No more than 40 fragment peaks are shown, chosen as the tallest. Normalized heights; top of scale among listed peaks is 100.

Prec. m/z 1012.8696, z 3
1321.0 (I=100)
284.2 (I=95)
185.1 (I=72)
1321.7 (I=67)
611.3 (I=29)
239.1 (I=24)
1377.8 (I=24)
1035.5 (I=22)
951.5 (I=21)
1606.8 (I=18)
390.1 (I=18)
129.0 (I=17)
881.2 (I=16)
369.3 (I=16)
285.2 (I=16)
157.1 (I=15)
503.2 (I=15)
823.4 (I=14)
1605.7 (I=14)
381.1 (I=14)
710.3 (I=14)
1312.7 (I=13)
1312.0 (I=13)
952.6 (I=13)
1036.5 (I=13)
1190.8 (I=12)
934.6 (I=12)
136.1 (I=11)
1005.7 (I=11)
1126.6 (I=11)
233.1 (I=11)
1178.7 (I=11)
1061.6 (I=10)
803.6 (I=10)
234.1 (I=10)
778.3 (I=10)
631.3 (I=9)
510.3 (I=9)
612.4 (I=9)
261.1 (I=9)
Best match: LAVLPYELQFKEPNSENIQLVTEFSK
Est. probability: 0.99
Modifications: none
Matched intensity: 62%
Precursor neutral mass: 3035.587 Da
Assignments: y(1)-H2O (129.0), immonium Y (136.1), a(2) (157.1), b(2) (185.1), y(2) (234.1), b(3) (284.2), a(4) (369.3), y(3) (381.1), y(4) (510.3), y(5) (611.3), y(5) iso1 (612.4), y(6) (710.3), y(14)++ (803.6), y(7) (823.4), y(8) (951.5), y(8) iso1 (952.6), y(17)++ (1005.7), y(19)++ (1126.6), y(10) (1178.7), y(20)++ (1190.8), y(22)++ (1321.0), y(14) (1605.7)

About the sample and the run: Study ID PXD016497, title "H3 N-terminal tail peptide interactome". Species: Xenopus laevis. Recorded for this sample: material: egg extract; extract: biotinylated H3.3 N-terminal tail peptide pull-down, streptavidin beads. Proteolysis: trypsin. How were the spectra acquired? On Orbitrap Fusion, using HCD. Expect fragment mass errors of up to 0.5 m/z.